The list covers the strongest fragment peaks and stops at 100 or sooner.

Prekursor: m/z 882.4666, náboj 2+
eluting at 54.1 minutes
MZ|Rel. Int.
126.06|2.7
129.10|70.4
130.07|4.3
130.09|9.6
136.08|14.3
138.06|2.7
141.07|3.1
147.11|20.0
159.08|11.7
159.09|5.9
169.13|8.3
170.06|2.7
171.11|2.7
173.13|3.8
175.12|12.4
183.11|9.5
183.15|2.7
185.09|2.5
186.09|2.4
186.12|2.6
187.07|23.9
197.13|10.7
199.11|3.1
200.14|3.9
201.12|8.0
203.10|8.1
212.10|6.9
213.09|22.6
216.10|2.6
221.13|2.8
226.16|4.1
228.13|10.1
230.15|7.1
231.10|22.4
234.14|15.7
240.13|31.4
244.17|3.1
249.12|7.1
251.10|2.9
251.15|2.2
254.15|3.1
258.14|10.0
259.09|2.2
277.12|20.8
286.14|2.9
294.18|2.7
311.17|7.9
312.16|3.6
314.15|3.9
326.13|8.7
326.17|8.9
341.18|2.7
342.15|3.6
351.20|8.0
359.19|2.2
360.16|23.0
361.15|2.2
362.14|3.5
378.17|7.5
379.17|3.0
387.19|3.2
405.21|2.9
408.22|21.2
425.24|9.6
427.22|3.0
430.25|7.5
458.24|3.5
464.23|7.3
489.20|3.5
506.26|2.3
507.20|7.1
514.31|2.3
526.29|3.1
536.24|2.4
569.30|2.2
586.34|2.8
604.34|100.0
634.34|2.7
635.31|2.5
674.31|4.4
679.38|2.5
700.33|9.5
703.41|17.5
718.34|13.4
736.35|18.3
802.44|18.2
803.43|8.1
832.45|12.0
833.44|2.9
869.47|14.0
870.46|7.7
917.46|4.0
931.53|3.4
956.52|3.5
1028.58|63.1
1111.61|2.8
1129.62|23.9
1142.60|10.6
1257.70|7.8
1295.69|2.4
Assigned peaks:
y1: 147.11
y2: 294.18
y3: 351.20
y4: 408.22
y6: 604.34
y7: 703.41
y8: 832.45
y9: 931.53
y10: 1028.58
y11: 1129.62
y12: 1257.70
b2: 231.10
b3: 378.17
b4: 507.20
b5: 635.31
b6: 736.35
y1-H2O: 129.10
y1-NH3: 130.09
y11-H2O: 1111.61
b2-H2O: 213.09
b3-H2O: 360.16
b4-H2O: 489.20
b6-H2O: 718.34
a2: 203.10
int PV-CO: 169.13
int TP-CO: 171.11
int PV: 197.13
int TP: 199.11
int TF-CO: 221.13
int KT: 230.15
int EK-H2O: 240.13
int TF: 249.12
int PVG: 254.15
int EK: 258.14
int FE: 277.12
int PVGG: 311.17
int PVE: 326.17
int EKT-H2O: 341.18
int EKT: 359.19
int FEK: 405.21
int PVEV: 425.24
int TPVE: 427.22
int PVGGF: 458.24
int TFEK: 506.26
Interpretation: ETFEKTPVEVPVGGFK [99%]
PTMs: none; Monoisotopic mass: 1762.9142 Da; Explained intensity: 67%; Bonds covered: 13 of 15; Protein: Plectin (PLEC, Q15149); Residues: 3369-3384; Organism: Homo sapiens; Order not shown by the fragments: E1-T2, P11-V12

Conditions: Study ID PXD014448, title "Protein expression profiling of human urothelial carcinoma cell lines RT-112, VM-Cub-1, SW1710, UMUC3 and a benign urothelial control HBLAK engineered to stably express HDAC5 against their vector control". Derived from Homo sapiens. Conditions of this sample: strain: HBLAK; material: cultured cells; genotype: empty vector control; health: benign urothelial; medium: CnT-Prime epithelial culture medium. Digestion enzyme: trypsin. The fragmentation method was HCD, and the measurements were made on Q Exactive.